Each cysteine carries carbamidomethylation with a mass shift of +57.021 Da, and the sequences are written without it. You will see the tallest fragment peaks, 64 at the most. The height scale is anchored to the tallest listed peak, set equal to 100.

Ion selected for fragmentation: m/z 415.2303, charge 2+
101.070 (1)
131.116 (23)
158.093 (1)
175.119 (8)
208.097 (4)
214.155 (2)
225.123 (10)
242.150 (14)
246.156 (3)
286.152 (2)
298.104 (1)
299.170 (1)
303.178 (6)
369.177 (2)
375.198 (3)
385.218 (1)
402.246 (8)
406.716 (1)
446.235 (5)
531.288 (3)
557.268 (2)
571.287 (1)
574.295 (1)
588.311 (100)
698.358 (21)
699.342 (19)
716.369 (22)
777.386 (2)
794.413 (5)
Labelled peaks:
175.119,y1 +R
303.178,y2 +Q
402.246,y3 +V
531.288,y4 +E
588.311,y5 +G
716.369,y6 +Q
242.150,b2 +LQ
299.170,b3 +G
158.093,y1-NH3
286.152,y2-NH3
385.218,y3-NH3
571.287,y5-NH3
698.358,y6-H2O
699.342,y6-NH3
225.123,b2-NH3
214.155,a2
406.716,parent-NH3^2+
101.070,imm(Q)
Possible sequences:
1. LQGEVQR, confident, 99%
PTMs: none | Molecular formula: C34H60N12O12 | Precursor mass error: +0.8 ppm | Bonds covered: 6 of 6 | Organism: Homo sapiens | Measured neutral mass: 828.446 Da | Residues whose order the peaks leave open: none

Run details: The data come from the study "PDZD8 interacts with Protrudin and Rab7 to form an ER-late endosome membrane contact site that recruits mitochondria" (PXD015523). The sample analysed here came from Homo sapiens. Sample details: strain: HCT116; material: cells; treatment: DSP crosslinking; extract: immunoprecipitation, on-bead tryptic digest. Protein digestion was performed with trypsin. Mass spectrometer used: Q Exactive Plus. Fragment m/z values are singly charged equivalents where a charge could be assigned, and as recorded otherwise.